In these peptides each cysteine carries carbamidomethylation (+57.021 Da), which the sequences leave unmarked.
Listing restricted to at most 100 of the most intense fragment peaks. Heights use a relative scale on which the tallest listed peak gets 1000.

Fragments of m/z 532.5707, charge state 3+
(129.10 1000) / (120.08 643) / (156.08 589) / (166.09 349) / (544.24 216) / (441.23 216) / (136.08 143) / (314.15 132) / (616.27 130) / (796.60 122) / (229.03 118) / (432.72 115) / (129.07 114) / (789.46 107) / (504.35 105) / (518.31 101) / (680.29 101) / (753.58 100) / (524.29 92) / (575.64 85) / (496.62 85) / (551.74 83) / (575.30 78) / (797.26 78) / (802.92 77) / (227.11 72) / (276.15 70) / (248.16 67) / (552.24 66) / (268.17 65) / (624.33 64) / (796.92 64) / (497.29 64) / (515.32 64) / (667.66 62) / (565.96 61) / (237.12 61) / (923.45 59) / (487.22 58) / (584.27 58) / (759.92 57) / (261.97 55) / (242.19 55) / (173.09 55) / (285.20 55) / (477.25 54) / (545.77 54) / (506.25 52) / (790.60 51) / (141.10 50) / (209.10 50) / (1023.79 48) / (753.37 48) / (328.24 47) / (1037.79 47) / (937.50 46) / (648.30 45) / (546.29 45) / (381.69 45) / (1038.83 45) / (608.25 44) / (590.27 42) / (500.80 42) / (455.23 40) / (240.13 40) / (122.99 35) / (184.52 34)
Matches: {"KRPAEDM(ox)EEEQAF": 0.99}
Mods: oxidation on M7
Formula: C66H102N18O26S
Bond coverage: 6 of 12
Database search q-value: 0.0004
Protein: Heterogeneous nuclear ribonucleoprotein K (HNRNPK, P61978)
Protein's organism: Homo sapiens
Observed mass: 1594.690 Da
What each peak is:
m/z 120.08: immonium F
m/z 166.09: y1
m/z 616.27: b10++
m/z 680.29: b11++
m/z 551.74: b9++
m/z 237.12: y2
m/z 487.22: b8++
m/z 285.20: b2

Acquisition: Material from Homo sapiens was analysed. Sample details: material: frontal cortex; clinical group: Alzheimer's disease. Cleavage enzyme: Lys-N. The spectra come from Orbitrap Eclipse, and fragmentation was by HCD.